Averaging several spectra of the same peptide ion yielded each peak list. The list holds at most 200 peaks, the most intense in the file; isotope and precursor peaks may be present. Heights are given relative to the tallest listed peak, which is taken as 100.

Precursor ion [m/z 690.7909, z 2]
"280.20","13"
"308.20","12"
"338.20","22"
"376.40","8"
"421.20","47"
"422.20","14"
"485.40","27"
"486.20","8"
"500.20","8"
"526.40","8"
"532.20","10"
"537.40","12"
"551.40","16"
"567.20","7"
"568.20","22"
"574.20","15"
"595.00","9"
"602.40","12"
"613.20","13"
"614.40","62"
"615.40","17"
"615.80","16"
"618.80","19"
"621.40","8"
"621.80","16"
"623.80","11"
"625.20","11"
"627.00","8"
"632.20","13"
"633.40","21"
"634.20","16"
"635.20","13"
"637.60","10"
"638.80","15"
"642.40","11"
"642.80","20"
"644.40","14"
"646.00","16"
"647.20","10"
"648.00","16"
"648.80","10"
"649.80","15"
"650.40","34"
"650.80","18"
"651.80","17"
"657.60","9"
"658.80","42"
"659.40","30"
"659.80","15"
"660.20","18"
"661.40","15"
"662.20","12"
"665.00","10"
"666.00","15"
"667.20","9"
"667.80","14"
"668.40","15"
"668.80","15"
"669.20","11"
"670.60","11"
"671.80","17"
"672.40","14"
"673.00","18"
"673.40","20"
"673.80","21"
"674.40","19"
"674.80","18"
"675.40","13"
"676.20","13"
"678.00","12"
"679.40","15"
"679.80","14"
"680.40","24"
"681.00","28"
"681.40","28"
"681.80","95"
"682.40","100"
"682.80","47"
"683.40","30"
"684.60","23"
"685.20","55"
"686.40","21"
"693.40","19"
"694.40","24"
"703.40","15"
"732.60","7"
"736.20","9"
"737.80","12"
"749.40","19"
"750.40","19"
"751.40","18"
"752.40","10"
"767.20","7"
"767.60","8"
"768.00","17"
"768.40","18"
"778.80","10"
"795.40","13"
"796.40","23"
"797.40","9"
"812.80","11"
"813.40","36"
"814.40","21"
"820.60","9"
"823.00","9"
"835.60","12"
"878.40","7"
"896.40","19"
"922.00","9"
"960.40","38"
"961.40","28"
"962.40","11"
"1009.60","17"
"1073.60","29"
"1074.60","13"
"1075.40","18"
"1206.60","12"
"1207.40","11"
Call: C[+57.0215]FLM[+15.9949]QAEM[+15.9949]YR [0.99]
Mods: carbamidomethylation on C1, oxidation on M4 and oxidation on M8; Formula: C58H89N15O18S3; Monoisotopic mass: 1379.5672 Da; Share of listed intensity explained: 24%; Stretches of unproven order: C1-F2, Y9-R10
Explained peaks: 338.20 -> y2, 614.40 -> y4, 685.20 -> y5, 813.40 -> y6, 960.40 -> y7, 308.20 -> b2, 421.20 -> b3, 568.20 -> b4, 767.20 -> b6, 896.40 -> b7, 795.40 -> y6-H2O, 878.40 -> b7-H2O, 280.20 -> a2, 681.80 -> precursor-H2O++, 422.20 -> b3 isotope, 615.40 -> y4 isotope, 814.40 -> y6 isotope, 961.40 -> y7 isotope

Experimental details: Biological source: Danio rerio. Fragmentation was carried out by CID. Fragment m/z values are accurate only to about 0.5.